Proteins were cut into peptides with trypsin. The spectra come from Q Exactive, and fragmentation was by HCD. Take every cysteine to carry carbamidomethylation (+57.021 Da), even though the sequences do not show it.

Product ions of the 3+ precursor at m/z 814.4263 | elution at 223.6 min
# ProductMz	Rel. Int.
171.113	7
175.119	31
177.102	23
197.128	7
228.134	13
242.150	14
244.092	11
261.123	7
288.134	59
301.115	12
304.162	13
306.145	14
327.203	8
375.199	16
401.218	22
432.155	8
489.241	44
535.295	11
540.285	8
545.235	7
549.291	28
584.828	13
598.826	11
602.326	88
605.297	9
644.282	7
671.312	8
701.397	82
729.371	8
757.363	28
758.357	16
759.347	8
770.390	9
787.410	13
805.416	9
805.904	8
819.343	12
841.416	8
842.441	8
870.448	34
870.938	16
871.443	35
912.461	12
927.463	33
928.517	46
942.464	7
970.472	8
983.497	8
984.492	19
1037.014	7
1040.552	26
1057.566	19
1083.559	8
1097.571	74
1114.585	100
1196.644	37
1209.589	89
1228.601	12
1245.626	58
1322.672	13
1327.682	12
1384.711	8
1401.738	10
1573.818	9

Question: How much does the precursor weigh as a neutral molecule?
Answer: The expression (m/z − 1.00728) × 3 evaluates to 2440.257 Da.

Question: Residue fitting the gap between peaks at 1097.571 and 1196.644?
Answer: The gap equals 99.073 and corresponds to valine (V), which has a residue mass of 99.068.

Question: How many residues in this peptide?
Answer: A total of 23 residues.

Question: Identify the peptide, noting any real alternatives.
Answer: SQSHFGLIGLGVMGENLVLNAER
Probability correct: 0.99

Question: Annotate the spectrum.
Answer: 171.113 = internal GL; 175.119 = y1; 228.134 = internal NL; 244.092 = internal EN; 301.115 = internal GEN; 304.162 = y2; 327.203 = internal NLV; 375.199 = y3; 432.155 = internal MGEN; 489.241 = y4; 540.285 = b11-H2O++; 549.291 = b11++; 598.826 = b12++; 602.326 = y5; 644.282 = b6; 701.397 = y6; 729.371 = a7; 757.363 = b7; 870.448 = b8; 870.938 = b17++; 871.443 = b8 isotope; 927.463 = b9; 928.517 = y8; 1040.552 = b10; 1057.566 = y9; 1097.571 = b11; 1114.585 = y10; 1196.644 = b12; 1228.601 = y11-NH3; 1245.626 = y11; 1327.682 = b13; 1384.711 = b14

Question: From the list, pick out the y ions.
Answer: y1, y2, y3, y4, y5, y6, y8, y9, y10 and y11.